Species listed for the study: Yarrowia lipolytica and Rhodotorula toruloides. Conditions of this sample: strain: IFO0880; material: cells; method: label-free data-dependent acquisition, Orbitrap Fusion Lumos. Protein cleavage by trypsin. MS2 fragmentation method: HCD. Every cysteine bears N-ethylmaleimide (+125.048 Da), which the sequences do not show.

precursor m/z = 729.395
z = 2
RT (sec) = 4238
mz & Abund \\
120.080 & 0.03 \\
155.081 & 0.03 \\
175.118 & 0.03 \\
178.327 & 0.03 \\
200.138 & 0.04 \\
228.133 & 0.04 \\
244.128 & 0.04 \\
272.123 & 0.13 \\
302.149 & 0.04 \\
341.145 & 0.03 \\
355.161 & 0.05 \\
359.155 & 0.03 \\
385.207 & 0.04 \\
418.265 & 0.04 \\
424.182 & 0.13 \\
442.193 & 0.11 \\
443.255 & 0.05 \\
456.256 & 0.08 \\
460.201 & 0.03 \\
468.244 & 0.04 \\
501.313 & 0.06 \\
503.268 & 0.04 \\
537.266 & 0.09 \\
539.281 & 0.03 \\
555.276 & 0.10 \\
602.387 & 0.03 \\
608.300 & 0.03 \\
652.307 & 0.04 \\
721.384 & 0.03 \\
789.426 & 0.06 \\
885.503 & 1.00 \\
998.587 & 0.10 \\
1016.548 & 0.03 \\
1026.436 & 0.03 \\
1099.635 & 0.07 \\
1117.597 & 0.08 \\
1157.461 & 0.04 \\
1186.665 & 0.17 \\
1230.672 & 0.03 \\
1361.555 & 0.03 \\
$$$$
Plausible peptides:
#1 DGVSTIPADAIASIK	90%
Chemical formula: C63H108N16O23
Theoretical neutral mass: 1456.7773 Da
Share of listed intensity explained: 66%
Cleavages seen: 6 of 14
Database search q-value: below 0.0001
Fragment matches: {"244.128": "a3", "272.123": "b3", "341.145": "b4-18", "355.161": "int PADA", "359.155": "b4", "418.265": "y4", "442.193": "b5-18", "443.255": "y9^2", "460.201": "b5", "468.244": "int PADAI", "539.281": "int PADAIA", "555.276": "b6-18", "602.387": "y6", "885.503": "y9", "998.587": "y10", "1099.635": "y11", "1186.665": "y12"}